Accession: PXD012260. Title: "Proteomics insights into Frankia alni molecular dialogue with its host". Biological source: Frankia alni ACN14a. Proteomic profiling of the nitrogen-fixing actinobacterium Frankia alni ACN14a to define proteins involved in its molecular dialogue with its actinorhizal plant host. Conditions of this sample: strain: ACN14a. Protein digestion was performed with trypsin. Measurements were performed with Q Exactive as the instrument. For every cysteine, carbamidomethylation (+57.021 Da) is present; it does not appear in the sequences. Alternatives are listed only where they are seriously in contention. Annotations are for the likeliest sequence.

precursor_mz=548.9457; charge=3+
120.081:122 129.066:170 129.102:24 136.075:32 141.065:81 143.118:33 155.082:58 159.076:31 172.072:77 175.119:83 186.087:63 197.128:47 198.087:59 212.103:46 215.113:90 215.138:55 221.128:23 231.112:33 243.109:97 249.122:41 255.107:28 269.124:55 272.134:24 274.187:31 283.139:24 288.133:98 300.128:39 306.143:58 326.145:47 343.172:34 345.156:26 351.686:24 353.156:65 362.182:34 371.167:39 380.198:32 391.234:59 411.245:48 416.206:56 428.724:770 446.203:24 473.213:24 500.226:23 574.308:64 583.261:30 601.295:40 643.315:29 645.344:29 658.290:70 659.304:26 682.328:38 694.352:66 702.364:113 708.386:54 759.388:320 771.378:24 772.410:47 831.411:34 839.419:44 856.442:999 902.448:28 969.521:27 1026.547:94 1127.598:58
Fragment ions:
175.119: y1
274.187: y2
411.245: y3
574.308: y4
645.344: y5
702.364: y6
351.686: y6^2
759.388: y7
380.198: y7^2
856.442: y8
428.724: y8^2
969.521: y9
1026.547: y10
1127.598: y11
129.066: b2
186.087: b3
243.109: b4
300.128: b5
371.167: b6
343.172: y6-17^2
839.419: y8-17
353.156: b6-18
500.226: b7-18
658.290: b9-18
771.378: b10-18
215.113: a4
272.134: a5
141.065: int. TG-18
155.082: int. PG
159.076: int. TG
172.072: int. GGG
212.103: int. PGG
221.128: int. FT-28
231.112: int. FT-18
249.122: int. FT
283.139: int. PGGA
288.133: int. FTG-18
306.143: int. FTG
446.203: int. PGGAY
583.261: int. PGGAYH
120.081: immonium F
136.075: immonium Y
Call: GAGGGAFTGLPGGAYHVR - 99%
Mods: none; Elemental formula: C73H109N23O21; Calculated monoisotopic mass: 1643.8168 Da; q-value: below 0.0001; Neutral mass: 1643.815 Da